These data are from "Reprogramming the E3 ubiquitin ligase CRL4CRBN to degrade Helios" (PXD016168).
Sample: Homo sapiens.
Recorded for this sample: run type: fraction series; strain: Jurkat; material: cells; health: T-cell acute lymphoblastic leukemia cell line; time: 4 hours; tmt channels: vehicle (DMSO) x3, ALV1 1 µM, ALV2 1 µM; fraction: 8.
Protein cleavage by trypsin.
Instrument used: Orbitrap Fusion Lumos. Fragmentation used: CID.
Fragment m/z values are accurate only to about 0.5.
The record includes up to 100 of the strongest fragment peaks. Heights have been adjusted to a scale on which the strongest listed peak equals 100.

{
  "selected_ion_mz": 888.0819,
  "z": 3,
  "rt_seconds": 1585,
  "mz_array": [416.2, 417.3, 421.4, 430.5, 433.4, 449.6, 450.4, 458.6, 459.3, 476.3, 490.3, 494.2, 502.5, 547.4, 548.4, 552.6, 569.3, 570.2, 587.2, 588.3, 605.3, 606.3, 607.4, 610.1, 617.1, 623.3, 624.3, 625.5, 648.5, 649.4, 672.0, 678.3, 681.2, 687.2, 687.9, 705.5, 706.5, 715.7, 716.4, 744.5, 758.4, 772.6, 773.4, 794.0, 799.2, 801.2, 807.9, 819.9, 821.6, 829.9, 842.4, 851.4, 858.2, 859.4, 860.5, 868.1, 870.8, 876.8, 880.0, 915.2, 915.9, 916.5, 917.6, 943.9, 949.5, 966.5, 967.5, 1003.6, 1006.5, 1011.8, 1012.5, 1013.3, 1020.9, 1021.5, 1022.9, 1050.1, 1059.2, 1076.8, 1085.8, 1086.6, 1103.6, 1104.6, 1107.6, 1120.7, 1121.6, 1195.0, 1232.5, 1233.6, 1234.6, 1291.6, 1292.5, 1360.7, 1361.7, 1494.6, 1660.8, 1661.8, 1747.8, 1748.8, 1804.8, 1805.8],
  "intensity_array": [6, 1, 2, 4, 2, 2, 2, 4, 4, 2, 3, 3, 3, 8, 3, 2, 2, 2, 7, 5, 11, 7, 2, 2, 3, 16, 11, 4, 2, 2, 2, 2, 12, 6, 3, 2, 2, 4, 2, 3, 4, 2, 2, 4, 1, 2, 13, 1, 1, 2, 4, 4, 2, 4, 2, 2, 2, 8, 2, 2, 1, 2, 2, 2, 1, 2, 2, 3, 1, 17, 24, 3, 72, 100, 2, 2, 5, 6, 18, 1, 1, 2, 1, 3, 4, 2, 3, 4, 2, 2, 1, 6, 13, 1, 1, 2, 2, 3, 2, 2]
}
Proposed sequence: TSSFAEPGGGGGGGGGGPGGSASGPGGTGGGK[+229.1629]
Reliability: secure, 99%
Modifications: a TMT 6/10/11-plex tag on K32
Molecular formula: C105[13C]4H169N34[15N]O43
Share of listed intensity explained: 33%
Bonds covered: 10 of 31
From protein: Glycogen synthase kinase-3 alpha (GSK3A, P49840)
Order not shown by the fragments: T1-F4, P7-G14, G17-A22, S23-G24, P25-G27, G30-K32
Fragment annotation:
490.3: y3
547.4: y4
648.5: y5
859.4: y8
430.5: y8^2
1003.6: y10
502.5: y10^2
715.7: y16^2
772.6: y18^2
1020.9: y26^2
1120.7: y28^2
494.2: b5
623.3: b6
1233.6: b16
416.2: y2-NH3
1012.5: y26-NH3^2
605.3: b6-H2O
417.3: y2-NH3 13C
548.4: y4 13C
860.5: y8 13C
1234.6: b16 13C